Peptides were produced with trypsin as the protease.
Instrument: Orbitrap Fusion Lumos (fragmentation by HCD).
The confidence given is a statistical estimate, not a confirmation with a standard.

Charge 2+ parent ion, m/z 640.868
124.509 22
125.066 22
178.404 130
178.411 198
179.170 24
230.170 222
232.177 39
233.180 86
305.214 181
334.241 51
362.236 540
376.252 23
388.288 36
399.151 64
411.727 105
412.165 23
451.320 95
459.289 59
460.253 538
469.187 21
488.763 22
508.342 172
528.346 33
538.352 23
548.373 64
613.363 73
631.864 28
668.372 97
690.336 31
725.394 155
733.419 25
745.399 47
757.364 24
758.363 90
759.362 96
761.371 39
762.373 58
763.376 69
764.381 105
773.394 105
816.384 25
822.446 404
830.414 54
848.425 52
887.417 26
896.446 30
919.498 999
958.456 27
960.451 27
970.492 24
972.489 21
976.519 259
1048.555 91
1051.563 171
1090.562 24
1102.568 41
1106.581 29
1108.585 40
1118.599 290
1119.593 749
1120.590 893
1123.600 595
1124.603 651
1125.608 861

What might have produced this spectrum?
[TMTpro]-GPPGC[Carbamidomethyl]GK[TMTpro] - 99%

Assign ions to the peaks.
| m/z | ion |
|---|---|
| 305.214 | cleaved tag |
| 334.241 | a1 |
| 362.236 | b1 |
| 411.727 | y5(2+) |
| 412.165 | internal PPGC[Carbamidomethyl] |
| 451.320 | y1 |
| 459.289 | b2 |
| 460.253 | y6(2+) |
| 469.187 | internal PPGC[Carbamidomethyl]G |
| 508.342 | y2 |
| 528.346 | a3 |
| 613.363 | b4 |
| 631.864 | p-H2O(2+) |
| 668.372 | y3 |
| 725.394 | y4 |
| 745.399 | a5 |
| 773.394 | b5 |
| 822.446 | y5 |
| 830.414 | b6 |
| 919.498 | y6 |

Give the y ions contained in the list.
y1, y2, y3, y4, y5 and y6.

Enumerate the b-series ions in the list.
b1, b2, b4, b5 and b6.